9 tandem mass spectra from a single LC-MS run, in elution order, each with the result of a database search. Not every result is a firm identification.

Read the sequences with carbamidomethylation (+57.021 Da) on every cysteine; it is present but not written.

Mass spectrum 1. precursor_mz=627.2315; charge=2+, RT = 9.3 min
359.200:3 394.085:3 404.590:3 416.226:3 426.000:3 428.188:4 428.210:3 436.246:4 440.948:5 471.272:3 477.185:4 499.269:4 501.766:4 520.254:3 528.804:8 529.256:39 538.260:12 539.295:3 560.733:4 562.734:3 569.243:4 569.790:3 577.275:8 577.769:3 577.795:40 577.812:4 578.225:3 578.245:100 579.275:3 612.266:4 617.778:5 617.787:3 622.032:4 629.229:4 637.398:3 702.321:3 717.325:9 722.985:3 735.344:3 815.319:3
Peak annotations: 629.229 -> y5, 815.319 -> y7 +SV, 428.188 -> b4-H3PO4, 578.245 -> p-H3PO4++
Peptide candidates:
1. RS[+79.9663]DSVSAS[+79.9663]ER [possible, 40%]
2. RS[+79.9663]DSVS[+79.9663]ASER [unlikely, 20%]
3. RSDS[+79.9663]VSAS[+79.9663]ER [unlikely, 15%]
4. RSDS[+79.9663]VS[+79.9663]ASER [unlikely, 10%]
The peaks do not settle the modification site.
Observed mass: 1252.448 Da

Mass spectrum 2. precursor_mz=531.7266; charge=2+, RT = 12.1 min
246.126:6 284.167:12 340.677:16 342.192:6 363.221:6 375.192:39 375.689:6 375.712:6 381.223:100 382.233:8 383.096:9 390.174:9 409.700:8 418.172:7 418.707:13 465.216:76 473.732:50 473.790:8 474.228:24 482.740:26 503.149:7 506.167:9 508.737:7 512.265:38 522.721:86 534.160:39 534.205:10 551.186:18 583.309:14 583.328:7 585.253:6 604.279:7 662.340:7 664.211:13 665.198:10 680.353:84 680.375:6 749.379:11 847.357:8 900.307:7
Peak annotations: 284.167 -> y2 +HK, 381.223 -> y3 +P, 512.265 -> y4 +M, 583.309 -> y5 +A, 680.353 -> y6 +P, 340.677 -> y6++, 847.357 -> y7 +S[+79.9663], 383.096 -> b3 +QSS[+79.9663], 551.186 -> b5 +PA, 749.379 -> y7-H3PO4, 375.192 -> y7-H3PO4++, 418.707 -> y8-H3PO4++, 534.160 -> b5-NH3, 664.211 -> b6-H2O, 665.198 -> b6-NH3, 482.740 -> p-H3PO4++, 522.721 -> p-H2O++
Peptide candidates:
1. QSS[+79.9663]PAMPHK [confident, 99%]
Modifications: phosphorylation on S3
Observed mass: 1061.439 Da

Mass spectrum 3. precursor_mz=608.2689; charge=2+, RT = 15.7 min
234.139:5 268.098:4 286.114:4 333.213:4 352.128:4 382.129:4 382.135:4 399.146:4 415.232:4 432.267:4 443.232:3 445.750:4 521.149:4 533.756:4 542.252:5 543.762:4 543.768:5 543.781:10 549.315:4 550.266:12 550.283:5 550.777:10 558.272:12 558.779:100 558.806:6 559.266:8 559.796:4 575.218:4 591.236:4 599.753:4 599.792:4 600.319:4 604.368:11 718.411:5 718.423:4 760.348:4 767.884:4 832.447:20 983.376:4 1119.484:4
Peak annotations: 333.213 -> y3 +VSK, 604.368 -> y6 +GTL, 718.411 -> y7 +N, 832.447 -> y8 +N, 599.753 -> p-NH3++
Peptide candidates:
1. S[+79.9663]SENNGTLVSK [possible, 55%]
2. SS[+79.9663]ENNGTLVSK [unlikely, 35%]
The peaks do not settle the modification site.
Observed mass: 1214.523 Da

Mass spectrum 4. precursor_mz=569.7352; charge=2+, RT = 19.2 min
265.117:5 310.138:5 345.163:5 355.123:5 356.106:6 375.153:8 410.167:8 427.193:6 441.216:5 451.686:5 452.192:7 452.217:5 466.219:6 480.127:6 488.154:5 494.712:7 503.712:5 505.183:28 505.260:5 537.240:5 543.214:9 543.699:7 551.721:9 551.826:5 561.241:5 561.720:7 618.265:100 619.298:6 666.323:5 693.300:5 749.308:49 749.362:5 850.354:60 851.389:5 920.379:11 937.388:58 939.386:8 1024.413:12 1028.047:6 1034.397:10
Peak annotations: 505.183 -> y3 +Y[+79.9663]SR, 618.265 -> y4 +L, 749.308 -> y5 +M, 375.153 -> y5++, 850.354 -> y6 +T, 937.388 -> y7 +S, 1024.413 -> y8 +S, 488.154 -> y3-NH3, 503.712 -> y8-H2O++
Peptide candidates:
1. NSSTMLY[+79.9663]SR [confident, 99%]
Modifications: phosphorylation on Y7
Observed mass: 1137.456 Da

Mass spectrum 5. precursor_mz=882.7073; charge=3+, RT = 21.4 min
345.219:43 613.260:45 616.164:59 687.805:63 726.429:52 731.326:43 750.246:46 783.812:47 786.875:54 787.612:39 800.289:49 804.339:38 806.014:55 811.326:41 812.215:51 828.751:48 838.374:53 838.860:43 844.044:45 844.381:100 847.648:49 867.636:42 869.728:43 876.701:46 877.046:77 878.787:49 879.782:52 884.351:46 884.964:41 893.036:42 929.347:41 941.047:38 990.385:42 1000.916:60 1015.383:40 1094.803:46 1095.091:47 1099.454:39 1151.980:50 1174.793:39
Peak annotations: no ion series assigned
Peptide candidates: no peptide assigned
Observed mass: 2645.100 Da

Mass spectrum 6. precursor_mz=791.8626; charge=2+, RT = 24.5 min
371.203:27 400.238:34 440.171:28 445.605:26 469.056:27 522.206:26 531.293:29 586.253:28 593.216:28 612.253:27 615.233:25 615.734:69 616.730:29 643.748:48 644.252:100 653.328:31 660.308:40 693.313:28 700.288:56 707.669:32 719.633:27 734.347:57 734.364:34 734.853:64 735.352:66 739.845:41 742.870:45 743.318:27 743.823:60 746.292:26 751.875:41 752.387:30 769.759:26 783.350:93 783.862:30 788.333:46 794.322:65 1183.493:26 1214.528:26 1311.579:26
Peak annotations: 400.238 -> y4, 1214.528 -> y10, 1311.579 -> y11 +P, 734.347 -> y12++ +R, 1183.493 -> b9, 742.870 -> p-H3PO4++, 783.350 -> p-NH3++, 734.853 -> y12++ 13C, 735.352 -> y12++ 13C2
Peptide candidates:
1. DRPAMQLY[+79.9663]QPGAR [probable, 90%]
Modifications: phosphorylation on Y8
Observed mass: 1581.711 Da

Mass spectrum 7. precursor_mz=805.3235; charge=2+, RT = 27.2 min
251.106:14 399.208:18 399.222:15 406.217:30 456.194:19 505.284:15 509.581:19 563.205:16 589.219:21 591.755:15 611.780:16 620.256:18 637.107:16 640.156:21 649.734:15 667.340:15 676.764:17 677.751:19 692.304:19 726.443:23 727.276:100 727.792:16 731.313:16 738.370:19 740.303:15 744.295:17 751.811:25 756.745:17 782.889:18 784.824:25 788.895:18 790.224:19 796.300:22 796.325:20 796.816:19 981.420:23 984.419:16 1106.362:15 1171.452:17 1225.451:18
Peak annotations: 667.340 -> y5, 738.370 -> y6 +A, 981.420 -> y7 +Y[+79.9663], 676.764 -> y9++ +QY[+79.9663], 727.276 -> y10++ +T, 1106.362 -> b8, 796.325 -> p-H2O++, 796.816 -> p-NH3++
Peptide candidates:
1. GVTQY[+79.9663]Y[+79.9663]AYVTER [likely, 75%]
2. GVT[+79.9663]QYY[+79.9663]AYVTER [unlikely, 25%]
The peaks do not settle the modification site.
Observed mass: 1608.632 Da

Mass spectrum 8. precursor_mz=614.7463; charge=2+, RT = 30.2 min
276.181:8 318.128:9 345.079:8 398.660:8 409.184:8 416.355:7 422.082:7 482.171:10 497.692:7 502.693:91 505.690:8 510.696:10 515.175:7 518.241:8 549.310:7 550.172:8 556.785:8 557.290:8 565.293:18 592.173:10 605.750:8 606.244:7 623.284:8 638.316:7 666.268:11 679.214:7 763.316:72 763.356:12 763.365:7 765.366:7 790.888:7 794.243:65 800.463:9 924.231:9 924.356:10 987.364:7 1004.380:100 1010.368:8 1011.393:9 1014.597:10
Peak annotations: 666.268 -> y4, 763.316 -> y5 +P, 1010.368 -> y7 +SC, 505.690 -> y7++, 605.750 -> p-H2O++, 606.244 -> p-NH3++
Peptide candidates:
1. AFSCPTY[+79.9663]FR [probable, 85%]
Modifications: phosphorylation on Y7
Observed mass: 1227.478 Da

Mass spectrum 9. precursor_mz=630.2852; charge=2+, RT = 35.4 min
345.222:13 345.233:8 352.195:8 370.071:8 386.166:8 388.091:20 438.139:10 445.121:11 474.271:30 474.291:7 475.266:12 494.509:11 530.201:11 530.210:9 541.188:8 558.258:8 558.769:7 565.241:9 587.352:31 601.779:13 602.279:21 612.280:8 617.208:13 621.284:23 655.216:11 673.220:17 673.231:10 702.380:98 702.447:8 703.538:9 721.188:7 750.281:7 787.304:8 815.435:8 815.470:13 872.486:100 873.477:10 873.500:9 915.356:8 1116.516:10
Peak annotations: 345.222 -> y3 +AVR, 474.271 -> y4 +E, 587.352 -> y5 +L, 702.380 -> y6 +D, 815.470 -> y7 +L, 872.486 -> y8 +G, 558.258 -> y9++ +Y[+79.9663], 601.779 -> y10++ +S, 388.091 -> b3 +GSY[+79.9663], 673.220 -> b6 +GLD, 915.356 -> b8 +LE, 655.216 -> b6-H2O, 621.284 -> p-H2O++
Peptide candidates:
1. GSY[+79.9663]GLDLEAVR [confident, 99%]
Modifications: phosphorylation on Y3
Observed mass: 1258.556 Da

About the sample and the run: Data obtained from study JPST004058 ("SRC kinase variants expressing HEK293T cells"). This one is from Homo sapiens. Conditions of this sample: strain: HEK293T; material: cell lysate; extract: TiO2 phosphopeptide enrichment. Digestion protease: trypsin.